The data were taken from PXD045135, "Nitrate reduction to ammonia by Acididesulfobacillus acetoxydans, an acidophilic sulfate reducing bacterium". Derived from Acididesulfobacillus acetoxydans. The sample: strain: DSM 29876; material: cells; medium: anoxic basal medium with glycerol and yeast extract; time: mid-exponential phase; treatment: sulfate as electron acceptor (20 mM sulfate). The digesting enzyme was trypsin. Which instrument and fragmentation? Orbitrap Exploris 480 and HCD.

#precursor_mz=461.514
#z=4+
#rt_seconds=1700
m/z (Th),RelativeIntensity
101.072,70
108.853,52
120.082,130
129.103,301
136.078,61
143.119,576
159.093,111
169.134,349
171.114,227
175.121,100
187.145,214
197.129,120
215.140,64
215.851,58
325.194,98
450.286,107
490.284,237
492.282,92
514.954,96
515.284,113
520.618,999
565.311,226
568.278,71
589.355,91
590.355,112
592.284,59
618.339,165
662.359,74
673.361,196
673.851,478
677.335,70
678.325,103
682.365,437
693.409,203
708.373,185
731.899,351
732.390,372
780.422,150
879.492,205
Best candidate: GLLPVQNELWKDKFR
Assignment confidence: confident
Modified residues: none
Chemical formula: C86H135N23O22
Explained intensity: 68%
Bonds covered: 10 of 14
From protein: CobQ/CobB/MinD/ParA nucleotide binding domain protein (DEACI_4121, A0A8S0W5M2)
Protein's organism: Acididesulfobacillus acetoxydans
Order taken from the database: G1-L2, N7-L9, K13-F14
Peak annotations:
y(12)^3+	520.62
a(2)	143.12
y(10)-NH3^2+	673.85
y(10)^2+	682.37
y(11)^2+	731.90
internal PV-CO	169.13
b(2)	171.11
y(4)	565.31
y(6)	879.49
y(5)	693.41
y(10)-H2O^2+	673.36
y(9)^2+	618.34
y(12)^2+	780.42
immonium F	120.08
internal PV	197.13
immonium W	159.09
y(3)	450.29
y(1)	175.12
internal PVQNE	568.28
immonium Q	101.07